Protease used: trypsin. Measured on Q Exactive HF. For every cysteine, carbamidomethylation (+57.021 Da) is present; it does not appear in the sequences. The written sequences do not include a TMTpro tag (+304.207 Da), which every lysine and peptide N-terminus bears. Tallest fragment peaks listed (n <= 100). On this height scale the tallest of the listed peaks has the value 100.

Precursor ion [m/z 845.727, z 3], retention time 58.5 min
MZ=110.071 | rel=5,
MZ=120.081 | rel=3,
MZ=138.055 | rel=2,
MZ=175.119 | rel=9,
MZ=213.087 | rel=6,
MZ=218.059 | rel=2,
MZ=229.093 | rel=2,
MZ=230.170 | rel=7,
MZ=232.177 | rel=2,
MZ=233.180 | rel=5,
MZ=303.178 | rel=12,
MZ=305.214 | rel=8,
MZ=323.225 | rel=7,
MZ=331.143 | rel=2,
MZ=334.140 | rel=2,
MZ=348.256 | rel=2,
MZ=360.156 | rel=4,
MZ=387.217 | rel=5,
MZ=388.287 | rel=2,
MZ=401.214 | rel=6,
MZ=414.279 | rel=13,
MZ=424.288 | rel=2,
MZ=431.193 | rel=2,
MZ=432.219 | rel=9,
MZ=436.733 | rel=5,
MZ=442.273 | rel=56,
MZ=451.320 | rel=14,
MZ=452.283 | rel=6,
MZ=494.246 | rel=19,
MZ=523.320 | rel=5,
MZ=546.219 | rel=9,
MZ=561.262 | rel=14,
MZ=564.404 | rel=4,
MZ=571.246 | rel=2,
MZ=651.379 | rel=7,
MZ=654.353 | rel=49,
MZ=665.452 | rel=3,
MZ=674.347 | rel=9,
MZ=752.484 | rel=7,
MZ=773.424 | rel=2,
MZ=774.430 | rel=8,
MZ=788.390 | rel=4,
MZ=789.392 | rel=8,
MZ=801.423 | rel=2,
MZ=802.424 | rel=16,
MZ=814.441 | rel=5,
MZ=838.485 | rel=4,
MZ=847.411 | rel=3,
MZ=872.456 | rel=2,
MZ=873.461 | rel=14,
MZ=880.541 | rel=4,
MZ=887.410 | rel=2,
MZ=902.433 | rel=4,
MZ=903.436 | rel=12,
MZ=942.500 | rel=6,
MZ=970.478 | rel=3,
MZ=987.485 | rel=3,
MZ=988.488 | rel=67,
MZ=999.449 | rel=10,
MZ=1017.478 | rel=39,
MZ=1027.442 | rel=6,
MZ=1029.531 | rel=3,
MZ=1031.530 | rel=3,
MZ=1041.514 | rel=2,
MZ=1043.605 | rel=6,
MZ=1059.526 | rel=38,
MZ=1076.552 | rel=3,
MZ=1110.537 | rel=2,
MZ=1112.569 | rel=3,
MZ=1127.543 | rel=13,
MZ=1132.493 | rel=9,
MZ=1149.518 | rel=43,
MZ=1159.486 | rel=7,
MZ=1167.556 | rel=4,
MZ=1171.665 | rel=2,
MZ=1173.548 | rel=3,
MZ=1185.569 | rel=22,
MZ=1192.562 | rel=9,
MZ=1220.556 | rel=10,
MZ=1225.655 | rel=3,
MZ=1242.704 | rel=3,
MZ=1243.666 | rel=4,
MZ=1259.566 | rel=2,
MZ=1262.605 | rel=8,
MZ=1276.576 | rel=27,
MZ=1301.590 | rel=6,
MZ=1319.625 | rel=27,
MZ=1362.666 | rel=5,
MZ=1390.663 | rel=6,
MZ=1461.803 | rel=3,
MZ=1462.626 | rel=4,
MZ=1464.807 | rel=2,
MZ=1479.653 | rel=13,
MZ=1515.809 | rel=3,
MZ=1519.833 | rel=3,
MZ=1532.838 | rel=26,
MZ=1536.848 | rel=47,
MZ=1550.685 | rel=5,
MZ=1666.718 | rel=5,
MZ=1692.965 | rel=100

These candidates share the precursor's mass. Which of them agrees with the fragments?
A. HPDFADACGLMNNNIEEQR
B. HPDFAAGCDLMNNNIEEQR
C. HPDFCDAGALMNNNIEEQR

Pick A, HPDFADACGLMNNNIEEQR. The counts of b and y ions that match are 15 for A, 13 for B and 11 for C.

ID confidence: 99%
Explained peaks:
- y1, 175.119
- y2, 303.178
- y3, 432.219
- y4, 561.262
- y5, 674.347
- y6, 788.390
- y7, 902.433
- b1, 442.273
- b3, 654.353
- b4, 801.423
- b4 2+, 401.214
- b5, 872.456
- b5 2+, 436.733
- b6, 987.485
- b6 2+, 494.246
- y8-NH3, 999.449
- a1, 414.279
- a4, 773.424
- internal-CGL, 331.143
- internal-DFA, 334.140
- internal-PDF, 360.156
- internal-PDFA, 431.193
- internal-PDFAD, 546.219
- immonium H, 110.071
- immonium F, 120.081
- cleaved tag, 305.214